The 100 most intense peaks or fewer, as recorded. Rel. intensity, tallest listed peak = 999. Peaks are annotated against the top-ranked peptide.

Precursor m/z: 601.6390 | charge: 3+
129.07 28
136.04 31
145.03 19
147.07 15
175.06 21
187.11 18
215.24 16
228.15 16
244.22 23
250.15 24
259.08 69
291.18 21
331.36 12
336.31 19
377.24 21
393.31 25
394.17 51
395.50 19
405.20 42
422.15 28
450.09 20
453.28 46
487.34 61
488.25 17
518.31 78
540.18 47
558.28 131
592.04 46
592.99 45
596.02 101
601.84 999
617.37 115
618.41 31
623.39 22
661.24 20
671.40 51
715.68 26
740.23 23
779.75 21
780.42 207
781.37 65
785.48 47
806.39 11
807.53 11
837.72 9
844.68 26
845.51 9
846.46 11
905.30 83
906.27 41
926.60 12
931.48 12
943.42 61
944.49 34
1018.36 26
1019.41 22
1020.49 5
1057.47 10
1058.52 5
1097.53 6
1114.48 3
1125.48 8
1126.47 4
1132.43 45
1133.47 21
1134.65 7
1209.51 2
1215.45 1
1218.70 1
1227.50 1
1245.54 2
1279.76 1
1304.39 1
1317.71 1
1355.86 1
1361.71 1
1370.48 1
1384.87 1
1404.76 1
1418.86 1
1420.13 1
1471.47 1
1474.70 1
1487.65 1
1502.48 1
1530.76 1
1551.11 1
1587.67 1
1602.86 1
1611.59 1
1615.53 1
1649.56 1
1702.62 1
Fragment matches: y1-H2O = 129.07 | imm. Y = 136.04 | y1 = 147.07 | y2 = 244.22 | b5 2+ = 331.36 | y6 2+ = 336.31 | y7 2+ = 393.31 | b6 2+ = 395.50 | y8 2+ = 450.09 | b7 2+ = 453.28 | y4 = 487.34 | y4 iso1 = 488.25 | y5 = 558.28 | precursor-H2O 3+ = 596.02 | b10 2+ = 623.39 | b5 = 661.24 | y6 = 671.40 | b13 2+ = 780.42 | y7 = 785.48 | b7 = 905.30 | b7 iso1 = 906.27 | b8 = 1018.36 | y10-NH3 = 1125.48 | y10-NH3 iso1 = 1126.47 | b9 = 1132.43 | b9 iso1 = 1133.47 | b10 = 1245.54
Suggested sequence: YRDPEEDLNLASRPK (99%)
Mods: none; Precursor mass error: -0.4 ppm; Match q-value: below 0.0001; Species: Mus musculus; Stretches of unproven order: Y1-E5, S12-R13

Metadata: The sample analysed here came from Mus musculus. Recorded for this sample: strain: Swiss; material: brain synaptic membrane fraction; time: postnatal day 15; extract: immunoprecipitation, on-bead tryptic digest. Digestion was done with trypsin. The fragmentation method was HCD, and the measurements were made on Orbitrap Fusion Lumos. Expect fragment mass errors of up to 0.5 m/z.